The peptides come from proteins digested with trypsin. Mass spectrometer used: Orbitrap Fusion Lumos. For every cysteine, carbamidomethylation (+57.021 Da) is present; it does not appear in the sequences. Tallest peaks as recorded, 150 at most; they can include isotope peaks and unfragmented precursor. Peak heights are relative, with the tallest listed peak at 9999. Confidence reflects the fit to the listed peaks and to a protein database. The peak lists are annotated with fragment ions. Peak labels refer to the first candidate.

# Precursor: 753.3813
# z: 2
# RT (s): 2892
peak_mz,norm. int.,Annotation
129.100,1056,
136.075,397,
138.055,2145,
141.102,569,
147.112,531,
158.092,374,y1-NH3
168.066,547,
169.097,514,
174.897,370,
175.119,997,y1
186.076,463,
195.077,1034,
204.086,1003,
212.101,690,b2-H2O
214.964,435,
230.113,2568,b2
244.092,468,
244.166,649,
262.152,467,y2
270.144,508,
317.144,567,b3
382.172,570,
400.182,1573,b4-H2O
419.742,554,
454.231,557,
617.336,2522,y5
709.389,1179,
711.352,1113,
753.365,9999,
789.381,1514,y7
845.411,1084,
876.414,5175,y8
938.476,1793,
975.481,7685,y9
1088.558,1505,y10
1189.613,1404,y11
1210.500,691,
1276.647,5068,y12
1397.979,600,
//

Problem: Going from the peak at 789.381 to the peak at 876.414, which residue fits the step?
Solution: Peak-to-peak difference 87.033; matches serine (S), residue mass 87.032.

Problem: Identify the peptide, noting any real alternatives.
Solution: TQSTIVSGDNQLSR [99%]